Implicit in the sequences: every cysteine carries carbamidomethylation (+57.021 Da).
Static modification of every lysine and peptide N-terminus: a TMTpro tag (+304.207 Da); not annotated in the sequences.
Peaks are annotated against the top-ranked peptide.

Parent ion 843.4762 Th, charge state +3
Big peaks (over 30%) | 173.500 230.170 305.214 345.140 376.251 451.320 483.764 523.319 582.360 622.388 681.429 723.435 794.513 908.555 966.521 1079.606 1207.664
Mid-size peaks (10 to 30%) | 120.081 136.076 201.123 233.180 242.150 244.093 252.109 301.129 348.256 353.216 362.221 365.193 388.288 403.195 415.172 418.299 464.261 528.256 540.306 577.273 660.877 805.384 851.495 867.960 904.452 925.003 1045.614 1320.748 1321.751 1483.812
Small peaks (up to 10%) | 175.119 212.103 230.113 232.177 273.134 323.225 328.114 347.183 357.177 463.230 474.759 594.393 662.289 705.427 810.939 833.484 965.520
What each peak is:
451.320  y1
582.360  y2
681.429  y3
794.513  y4
908.555  y5
1045.614  y6
1321.751  y8
376.251  b1
523.319  b2
622.388  b3
723.435  b4
851.495  b5
966.521  b6
1079.606  b7
1207.664  b8
1320.748  b9
1483.812  b10
810.939  b11^2
867.960  b12^2
705.427  b4-H2O
833.484  b5-H2O
965.520  b14-NH3^2
348.256  a1
594.393  a3
201.123  int VT
212.103  int TQ-H2O
230.113  int TQ
242.150  int IQ
244.093  int QD
252.109  int HN
273.134  int YH-CO
301.129  int YH
345.140  int TQD
357.177  int QDI
365.193  int HNL
415.172  int YHN
464.261  int HNLV
528.256  int LYHN
120.081  F immonium
136.076  Y immonium
305.214  cleaved tag
Rank 1: AFVTQDIQLYHNLVMK
Estimated probability: 0.99
Error: -2.0 ppm
Share of listed intensity explained: 77%

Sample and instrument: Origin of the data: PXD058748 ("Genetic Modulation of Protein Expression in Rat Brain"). The biological material was derived from Rattus norvegicus. Experimental condition: material: whole brain. The proteins underwent trypsin digestion. Spectra were acquired by HCD fragmentation; the instrument was Orbitrap Fusion.